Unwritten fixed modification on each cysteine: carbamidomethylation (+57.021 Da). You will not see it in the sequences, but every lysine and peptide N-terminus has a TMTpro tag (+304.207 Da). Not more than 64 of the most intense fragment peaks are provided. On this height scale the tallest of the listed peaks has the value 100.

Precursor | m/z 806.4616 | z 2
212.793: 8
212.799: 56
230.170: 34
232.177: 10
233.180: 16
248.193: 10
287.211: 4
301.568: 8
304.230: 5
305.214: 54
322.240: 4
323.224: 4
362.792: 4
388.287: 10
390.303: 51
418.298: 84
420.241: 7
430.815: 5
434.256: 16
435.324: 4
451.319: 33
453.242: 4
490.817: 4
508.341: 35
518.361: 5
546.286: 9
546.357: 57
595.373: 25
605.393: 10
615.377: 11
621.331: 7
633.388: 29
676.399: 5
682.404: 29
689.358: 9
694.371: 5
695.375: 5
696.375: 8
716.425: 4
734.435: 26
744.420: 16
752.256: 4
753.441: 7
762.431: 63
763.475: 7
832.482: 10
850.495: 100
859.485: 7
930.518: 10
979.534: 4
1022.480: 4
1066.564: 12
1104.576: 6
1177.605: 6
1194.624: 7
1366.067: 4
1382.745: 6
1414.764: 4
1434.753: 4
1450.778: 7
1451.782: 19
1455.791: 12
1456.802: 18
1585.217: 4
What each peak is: 451.32 y1 | 508.34 y2 | 595.37 y3 | 682.40 y4 | 753.44 y5 | 850.50 y6 | 979.53 y7 | 1066.56 y8 | 1194.62 y9 | 418.30 b1 | 546.36 b2 | 633.39 b3 | 762.43 b4 | 859.49 b5 | 930.52 b6 | 1104.58 b8 | 832.48 y6-H2O | 1177.61 y9-NH3 | 615.38 b3-H2O | 744.42 b4-H2O | 390.30 a1 | 518.36 a2 | 605.39 a3 | 734.44 a4 | 305.21 cleaved tag
Top candidate: LQSEPASSGK (0.99)
Mods: only the fixed ones
Formula: C57[13C]14H120N14[15N]4O23
Theoretical neutral mass: 1610.9125 Da
Share of listed intensity explained: 66%
Bond coverage: 9 of 9
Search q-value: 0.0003
Taxon: Rattus norvegicus
Residues whose order the peaks leave open: none

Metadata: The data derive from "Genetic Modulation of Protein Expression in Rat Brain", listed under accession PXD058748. Species: Rattus norvegicus. Brain proteomes of two parental rat strains and 29 HXB/BXH recombinant inbred strains were profiled by TMT-based proteomics to map genetic regulation of protein expression. Runs are fractions of pooled TMT-labelled samples, so individual strains are mixed within each run. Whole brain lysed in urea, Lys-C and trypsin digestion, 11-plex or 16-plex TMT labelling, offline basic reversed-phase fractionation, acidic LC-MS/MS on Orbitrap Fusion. Experimental condition: material: whole brain. The digestion used trypsin. Instrument: Orbitrap Fusion (fragmentation by HCD).